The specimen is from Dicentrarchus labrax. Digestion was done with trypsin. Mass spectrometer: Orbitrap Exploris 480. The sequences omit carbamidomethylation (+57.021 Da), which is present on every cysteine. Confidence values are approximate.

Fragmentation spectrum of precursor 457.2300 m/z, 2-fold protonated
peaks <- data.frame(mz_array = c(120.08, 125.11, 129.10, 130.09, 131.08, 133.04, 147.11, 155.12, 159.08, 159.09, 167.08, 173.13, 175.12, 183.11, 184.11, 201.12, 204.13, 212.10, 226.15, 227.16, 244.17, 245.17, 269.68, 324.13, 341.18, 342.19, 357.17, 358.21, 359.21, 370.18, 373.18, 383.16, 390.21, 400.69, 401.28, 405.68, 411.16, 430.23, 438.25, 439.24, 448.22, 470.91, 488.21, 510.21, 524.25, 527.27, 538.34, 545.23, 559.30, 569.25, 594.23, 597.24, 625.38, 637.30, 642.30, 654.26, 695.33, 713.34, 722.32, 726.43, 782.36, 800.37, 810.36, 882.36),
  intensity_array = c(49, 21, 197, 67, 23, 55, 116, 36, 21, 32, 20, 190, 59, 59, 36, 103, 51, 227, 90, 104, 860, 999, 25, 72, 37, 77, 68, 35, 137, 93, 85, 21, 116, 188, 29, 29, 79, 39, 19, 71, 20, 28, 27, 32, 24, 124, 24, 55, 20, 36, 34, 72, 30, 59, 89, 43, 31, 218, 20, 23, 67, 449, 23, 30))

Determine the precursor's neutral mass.
Multiplying (m/z − 1.00728) by 2 gives a neutral mass of 912.445 Da.

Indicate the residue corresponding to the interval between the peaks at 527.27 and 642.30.
The residue matching the gap of 115.03 is aspartate (D), residue mass 115.03.

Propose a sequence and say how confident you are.
LSADHWGK - 99%

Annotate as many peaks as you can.
129.10 [y1-H2O+]; 130.09 [y1-NH3+]; 131.08 [int. SA-CO]; 147.11 [y1+]; 159.08 [int. SA]; 159.09 [W immonium]; 173.13 [a2+]; 183.11 [b2-H2O+]; 201.12 [b2+]; 204.13 [y2+]; 244.17 [a3+]; 324.13 [int. ADH]; 357.17 [y6++]; 390.21 [y3+]; 400.69 [y7++]; 411.16 [int. SADH]; 448.22 [prec-H2O++]; 510.21 [int. ADHW]; 524.25 [b5+]; 527.27 [y4+]; 642.30 [y5+]; 695.33 [y6-H2O+]; 713.34 [y6+]; 782.36 [y7-H2O+]; 800.37 [y7+]

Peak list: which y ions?
y1, y2, y3, y4, y5, y6 and y7.

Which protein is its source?
Ig-like domain-containing protein (A0A8P4FZV7), residues 81 to 88.

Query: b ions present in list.
b2 and b5.